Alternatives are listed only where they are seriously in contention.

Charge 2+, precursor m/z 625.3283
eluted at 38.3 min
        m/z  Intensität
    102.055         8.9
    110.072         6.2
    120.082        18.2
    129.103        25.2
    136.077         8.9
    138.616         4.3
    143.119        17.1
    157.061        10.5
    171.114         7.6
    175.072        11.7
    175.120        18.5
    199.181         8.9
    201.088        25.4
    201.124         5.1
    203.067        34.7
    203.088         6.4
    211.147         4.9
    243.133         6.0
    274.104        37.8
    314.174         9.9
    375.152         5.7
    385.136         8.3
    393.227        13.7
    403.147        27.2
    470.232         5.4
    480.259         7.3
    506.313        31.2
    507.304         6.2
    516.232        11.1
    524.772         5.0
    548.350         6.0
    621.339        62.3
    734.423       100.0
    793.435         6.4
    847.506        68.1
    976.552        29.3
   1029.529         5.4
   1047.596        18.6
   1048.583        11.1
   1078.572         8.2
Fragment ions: y1 (175.12) | y3 (393.23) | y4 (506.31) | y5 (621.34) | y6 (734.42) | y7 (847.51) | y8 (976.55) | y9 (1047.60) | b2 (203.07) | b3 (274.10) | b4 (403.15) | b5 (516.23) | y8-NH3++ (480.26) | b4-H2O (385.14) | a2 (175.07) | a4 (375.15) | internal AE (201.09) | internal EL (243.13) | internal AEL (314.17) | Imm-E (102.06) | Imm-F (120.08)
Sequence: SDAELLDIFAR
How sure: near certain
Other possibilities: -
PTMs: none; Molecular formula: C55H88N14O19; Calculated monoisotopic mass: 1248.6350 Da; Mass error: +5.6 ppm; Bonds covered: 8 of 10; Organism: Acididesulfobacillus acetoxydans; Measured neutral mass: 1248.642 Da

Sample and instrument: Taxonomy: Acididesulfobacillus acetoxydans. Sample conditions: strain: DSM 29876; material: cells; medium: anoxic basal medium with glycerol and yeast extract; time: mid-exponential phase; treatment: nitrate as electron acceptor (20 mM nitrate). Cleaved with trypsin. The measurements used Orbitrap Exploris 480 as the mass spectrometer and HCD for fragmentation.